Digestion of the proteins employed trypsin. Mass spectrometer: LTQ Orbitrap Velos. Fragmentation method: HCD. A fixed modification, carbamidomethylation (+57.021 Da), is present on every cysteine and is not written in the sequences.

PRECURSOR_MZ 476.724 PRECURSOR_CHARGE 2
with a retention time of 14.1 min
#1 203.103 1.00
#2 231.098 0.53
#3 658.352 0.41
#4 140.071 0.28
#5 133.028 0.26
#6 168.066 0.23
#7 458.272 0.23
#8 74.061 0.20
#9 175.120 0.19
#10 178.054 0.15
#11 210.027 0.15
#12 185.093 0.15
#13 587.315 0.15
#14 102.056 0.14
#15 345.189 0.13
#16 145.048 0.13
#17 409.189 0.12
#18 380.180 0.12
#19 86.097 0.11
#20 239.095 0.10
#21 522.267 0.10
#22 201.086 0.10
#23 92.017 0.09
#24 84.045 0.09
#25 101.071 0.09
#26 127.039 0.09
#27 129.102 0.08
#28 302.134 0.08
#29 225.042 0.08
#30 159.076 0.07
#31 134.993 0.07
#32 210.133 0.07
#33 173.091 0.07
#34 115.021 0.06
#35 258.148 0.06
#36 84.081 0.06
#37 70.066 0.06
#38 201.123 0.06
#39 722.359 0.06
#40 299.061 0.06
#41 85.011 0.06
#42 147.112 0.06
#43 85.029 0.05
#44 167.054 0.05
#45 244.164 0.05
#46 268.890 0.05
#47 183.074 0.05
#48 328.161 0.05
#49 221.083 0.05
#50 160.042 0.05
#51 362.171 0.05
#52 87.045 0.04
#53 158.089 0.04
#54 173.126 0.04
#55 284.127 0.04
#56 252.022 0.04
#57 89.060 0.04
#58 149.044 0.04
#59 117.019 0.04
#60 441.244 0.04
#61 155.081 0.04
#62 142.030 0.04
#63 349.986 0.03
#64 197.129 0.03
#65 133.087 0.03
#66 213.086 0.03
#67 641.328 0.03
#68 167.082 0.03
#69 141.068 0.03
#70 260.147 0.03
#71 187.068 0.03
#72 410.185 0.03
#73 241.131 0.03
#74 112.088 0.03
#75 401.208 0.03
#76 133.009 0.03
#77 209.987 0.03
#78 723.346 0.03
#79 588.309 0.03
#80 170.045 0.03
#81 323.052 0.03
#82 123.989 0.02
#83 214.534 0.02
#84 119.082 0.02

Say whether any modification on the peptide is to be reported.
Modified: yes (oxidation on M7).

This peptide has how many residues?
It contains 8 residues.

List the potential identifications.
TEAELSM[Oxidation]R - 0.98

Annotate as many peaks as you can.
74.061 (a1); 84.045 (E-H2O immonium); 86.097 (L/I immonium); 102.056 (E immonium); 112.088 (R-NH3 immonium); 175.120 (y1); 203.103 (a2); 213.086 (b2-H2O); 231.098 (b2); 284.127 (b3-H2O); 302.134 (b3); 345.189 (y3-CH4SO); 401.208 (internal AELS); 409.189 (y3); 458.272 (y4-CH4SO); 522.267 (y4); 587.315 (y5-CH4SO); 658.352 (y6-CH4SO); 722.359 (y6)